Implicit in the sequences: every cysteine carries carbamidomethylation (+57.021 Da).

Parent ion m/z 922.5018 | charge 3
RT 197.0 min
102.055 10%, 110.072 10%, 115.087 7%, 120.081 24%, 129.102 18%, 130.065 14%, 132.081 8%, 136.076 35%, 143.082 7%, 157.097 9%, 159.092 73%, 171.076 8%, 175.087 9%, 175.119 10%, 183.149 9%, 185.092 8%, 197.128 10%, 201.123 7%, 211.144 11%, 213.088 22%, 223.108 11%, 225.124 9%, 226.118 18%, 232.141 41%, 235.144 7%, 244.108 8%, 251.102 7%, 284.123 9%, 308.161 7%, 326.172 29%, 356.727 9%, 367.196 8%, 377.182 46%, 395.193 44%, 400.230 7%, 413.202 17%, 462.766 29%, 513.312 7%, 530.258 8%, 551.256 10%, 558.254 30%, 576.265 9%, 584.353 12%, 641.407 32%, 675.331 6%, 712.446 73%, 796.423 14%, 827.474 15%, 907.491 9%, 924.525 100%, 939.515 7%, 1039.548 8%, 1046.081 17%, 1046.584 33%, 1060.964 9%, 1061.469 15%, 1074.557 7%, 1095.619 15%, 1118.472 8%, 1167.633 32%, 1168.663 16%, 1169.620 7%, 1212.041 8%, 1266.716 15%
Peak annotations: 641.407 y5, 712.446 y6 +A, 356.727 y6++, 827.474 y7 +D, 924.525 y8 +P, 462.766 y8++, 1039.548 y9 +D, 1046.081 y19++, 1095.619 y20++ +V, 225.124 b2 +[Gln->pyro-Glu]-QL, 326.172 b3 +T, 413.202 b4 +S, 576.265 b5 +Y, 675.331 b6 +V, 1074.557 b10, 129.102 y1-H2O, 907.491 y8-NH3, 308.161 b3-H2O, 395.193 b4-H2O, 558.254 b5-H2O, 197.128 a2, 157.097 internal-VG, 183.149 internal-PL-CO, 185.092 internal-DP-CO, 201.123 internal-VT, 211.144 internal-PL, 213.088 internal-DP, 223.108 internal-SY-CO, 251.102 internal-SY, 284.123 internal-PDA, 400.230 internal-GSVR, 102.055 imm E, 136.076 imm Y, 1046.584 y19++ isotope
Hits: {"[Gln->pyro-Glu]-QLTSYVGSVRPLVTELDPDAPIRQK": 0.90}
Formula: C123H201N33O39
Explained intensity: 59%
Bonds covered: 11 of 24
Protein: Nuclear pore complex protein Nup107 (NUP107, P57740)

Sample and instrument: The sample was sourced from Homo sapiens. Sample details: material: peripheral blood mononuclear cells; treatment: inflammatory stimulation; extract: nuclear proteins; method: Q Exactive LC-MS/MS. Enzymatic digestion was performed using trypsin. Peptide fragmentation: HCD.